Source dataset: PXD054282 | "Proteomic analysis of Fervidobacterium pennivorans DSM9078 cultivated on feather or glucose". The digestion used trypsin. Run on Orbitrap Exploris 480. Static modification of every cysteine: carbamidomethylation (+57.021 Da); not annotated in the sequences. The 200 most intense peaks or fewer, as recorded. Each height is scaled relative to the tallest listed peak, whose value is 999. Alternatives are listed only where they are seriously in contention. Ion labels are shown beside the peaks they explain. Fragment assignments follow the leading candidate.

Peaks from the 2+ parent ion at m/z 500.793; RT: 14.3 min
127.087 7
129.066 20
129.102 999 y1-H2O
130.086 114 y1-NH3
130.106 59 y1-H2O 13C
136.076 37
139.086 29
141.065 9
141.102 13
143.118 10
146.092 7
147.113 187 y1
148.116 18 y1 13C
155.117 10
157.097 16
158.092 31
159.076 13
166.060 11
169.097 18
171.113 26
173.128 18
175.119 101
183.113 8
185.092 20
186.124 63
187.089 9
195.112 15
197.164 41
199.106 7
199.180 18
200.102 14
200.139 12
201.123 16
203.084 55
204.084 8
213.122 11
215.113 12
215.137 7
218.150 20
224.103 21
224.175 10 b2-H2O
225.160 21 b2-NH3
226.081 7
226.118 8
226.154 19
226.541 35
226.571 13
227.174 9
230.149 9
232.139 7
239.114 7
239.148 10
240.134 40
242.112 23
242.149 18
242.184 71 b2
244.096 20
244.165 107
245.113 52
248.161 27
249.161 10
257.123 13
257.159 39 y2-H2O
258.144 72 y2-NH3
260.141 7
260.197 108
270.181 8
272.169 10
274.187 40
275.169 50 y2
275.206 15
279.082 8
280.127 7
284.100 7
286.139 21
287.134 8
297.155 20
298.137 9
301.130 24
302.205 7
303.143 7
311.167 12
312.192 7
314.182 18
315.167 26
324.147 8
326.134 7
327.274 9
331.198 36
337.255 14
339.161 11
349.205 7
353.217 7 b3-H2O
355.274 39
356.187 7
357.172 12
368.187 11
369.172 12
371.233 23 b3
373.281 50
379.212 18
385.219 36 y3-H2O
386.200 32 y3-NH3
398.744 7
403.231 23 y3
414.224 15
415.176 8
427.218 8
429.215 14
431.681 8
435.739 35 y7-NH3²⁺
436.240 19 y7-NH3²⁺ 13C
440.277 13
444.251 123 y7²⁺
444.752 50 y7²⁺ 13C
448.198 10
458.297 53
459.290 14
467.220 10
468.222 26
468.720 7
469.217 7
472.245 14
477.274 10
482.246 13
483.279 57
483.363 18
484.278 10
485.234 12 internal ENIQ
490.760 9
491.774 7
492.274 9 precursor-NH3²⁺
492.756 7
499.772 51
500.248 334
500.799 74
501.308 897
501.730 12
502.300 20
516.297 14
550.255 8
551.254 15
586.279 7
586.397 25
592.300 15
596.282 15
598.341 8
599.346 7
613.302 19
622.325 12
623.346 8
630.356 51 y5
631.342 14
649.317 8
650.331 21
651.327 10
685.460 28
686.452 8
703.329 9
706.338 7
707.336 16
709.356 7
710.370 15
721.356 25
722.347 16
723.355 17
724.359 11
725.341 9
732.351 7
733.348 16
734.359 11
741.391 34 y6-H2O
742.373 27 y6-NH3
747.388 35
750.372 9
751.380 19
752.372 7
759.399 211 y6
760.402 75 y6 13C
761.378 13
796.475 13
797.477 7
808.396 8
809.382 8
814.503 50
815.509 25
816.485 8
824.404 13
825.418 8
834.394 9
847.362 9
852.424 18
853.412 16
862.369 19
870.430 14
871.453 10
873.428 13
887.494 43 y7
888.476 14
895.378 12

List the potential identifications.
LKENIQQK
Match confidence: 99%
Probable co-eluting peptide: GKEVKPTLK, charge 2, m/z 500.31; its peaks: 186.124 = b2; 260.197 = y2; 315.167 = b3; 458.297 = y4; 685.460 = y6; 814.503 = y7